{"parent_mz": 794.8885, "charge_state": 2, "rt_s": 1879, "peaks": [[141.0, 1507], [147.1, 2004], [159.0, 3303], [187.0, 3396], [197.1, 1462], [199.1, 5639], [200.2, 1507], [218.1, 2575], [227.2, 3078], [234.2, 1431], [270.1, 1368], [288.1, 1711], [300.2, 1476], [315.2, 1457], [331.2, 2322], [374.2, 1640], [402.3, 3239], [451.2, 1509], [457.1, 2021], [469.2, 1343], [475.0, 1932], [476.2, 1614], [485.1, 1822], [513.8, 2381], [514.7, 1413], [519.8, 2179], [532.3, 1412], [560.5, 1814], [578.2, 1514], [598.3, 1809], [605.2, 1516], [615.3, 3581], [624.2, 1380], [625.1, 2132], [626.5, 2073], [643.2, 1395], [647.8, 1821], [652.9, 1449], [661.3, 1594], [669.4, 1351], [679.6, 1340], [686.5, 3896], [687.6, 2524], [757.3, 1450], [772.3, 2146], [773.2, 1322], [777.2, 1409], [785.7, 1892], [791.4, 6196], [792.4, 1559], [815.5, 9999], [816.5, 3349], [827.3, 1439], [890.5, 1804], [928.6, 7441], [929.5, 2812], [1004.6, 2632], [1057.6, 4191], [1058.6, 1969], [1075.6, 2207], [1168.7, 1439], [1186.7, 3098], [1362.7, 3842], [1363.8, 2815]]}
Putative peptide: GETDEEIEANVALAK, confident, 99%
Mods: none
Molecular formula: C66H109N17O28
Monoisotopic mass: 1587.7628 Da
Matched intensity: 44%
Backbone bonds with an ion: 12 of 14
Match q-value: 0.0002
From protein: Universal stress protein (MCON_1433, F4BSY2)
Species: Methanothrix soehngenii
Stretches of unproven order: G1-E2, N10-V11
Fragment ions:
mz,ion
147.1,y1
159.0,a2
187.0,b2
218.1,y2
270.1,b3-H2O
288.1,b3
331.2,y3
402.3,y4
532.3,b5
615.3,y6
643.2,b6-H2O
661.3,b6
669.4,y7-NH3
686.5,y7
785.7,p-H2O^2
815.5,y8
816.5,y8 M+1
928.6,y9
929.5,y9 M+1
1057.6,y10
1058.6,y10 M+1
1186.7,y11

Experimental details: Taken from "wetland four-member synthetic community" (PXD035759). The sample: organism: Ruminiclostridium cellulolyticum + Desulfovibrio vulgaris + Methanospirillum hungatei + Methanosaeta concilii; strain: H10 + Hildenborough + JF-1 + GP6; material: cells (quad-culture cell pellet); medium: modified VM medium with 10 g/L cellulose. The peptides come from proteins digested with trypsin. Tandem mass spectra were obtained on LTQ Orbitrap Elite by means of HCD fragmentation. Fragment tolerance: 0.5 m/z.